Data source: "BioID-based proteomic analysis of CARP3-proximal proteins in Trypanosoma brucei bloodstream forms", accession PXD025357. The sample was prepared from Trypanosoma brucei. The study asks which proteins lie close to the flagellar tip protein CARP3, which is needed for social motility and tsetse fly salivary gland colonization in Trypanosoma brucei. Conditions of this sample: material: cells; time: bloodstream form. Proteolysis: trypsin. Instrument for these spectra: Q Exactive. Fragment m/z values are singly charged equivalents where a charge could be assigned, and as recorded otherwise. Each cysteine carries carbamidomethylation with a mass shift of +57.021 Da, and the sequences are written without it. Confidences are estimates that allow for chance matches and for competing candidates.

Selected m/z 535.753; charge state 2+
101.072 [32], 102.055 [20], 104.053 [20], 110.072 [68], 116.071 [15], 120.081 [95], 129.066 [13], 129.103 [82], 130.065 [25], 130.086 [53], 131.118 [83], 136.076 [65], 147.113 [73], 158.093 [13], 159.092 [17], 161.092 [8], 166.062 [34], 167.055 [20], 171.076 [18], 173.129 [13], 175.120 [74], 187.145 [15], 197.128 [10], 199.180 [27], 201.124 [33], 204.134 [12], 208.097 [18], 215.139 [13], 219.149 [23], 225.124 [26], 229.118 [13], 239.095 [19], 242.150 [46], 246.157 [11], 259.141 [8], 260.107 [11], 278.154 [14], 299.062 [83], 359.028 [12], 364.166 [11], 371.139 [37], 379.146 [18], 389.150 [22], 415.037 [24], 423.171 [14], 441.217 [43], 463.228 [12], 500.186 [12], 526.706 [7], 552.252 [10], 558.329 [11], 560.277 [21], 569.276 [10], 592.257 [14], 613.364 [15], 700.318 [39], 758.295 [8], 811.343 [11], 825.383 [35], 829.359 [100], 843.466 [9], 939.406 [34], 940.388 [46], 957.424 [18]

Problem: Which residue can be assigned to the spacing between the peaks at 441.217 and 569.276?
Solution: Between the peaks lies a gap of 128.059, matching glutamine (Q), for which the residue mass is 128.059.

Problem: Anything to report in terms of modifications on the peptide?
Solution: No, none.

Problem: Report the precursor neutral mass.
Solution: 1069.491 Da, which is the difference m/z − 1.00728 multiplied by 2.

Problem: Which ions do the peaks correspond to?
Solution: 147.11 is y1 +K; 278.15 is y2 +M; 441.22 is y3 +Y; 569.28 is y4 +Q; 700.32 is y5 +M; 829.36 is y6 +E; 957.42 is y7 +Q; 242.15 is b2 +LQ; 129.10 is y1-H2O; 130.09 is y1-NH3; 552.25 is y4-NH3; 811.34 is y6-H2O; 939.41 is y7-H2O; 940.39 is y7-NH3; 225.12 is b2-NH3; 371.14 is internal QEM-H2O; 389.15 is internal QEM; 423.17 is internal MQY; 101.07 is imm Q; 102.06 is imm E; 104.05 is imm M; 136.08 is imm Y

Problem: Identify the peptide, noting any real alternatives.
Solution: LQEMQYMK [very strong]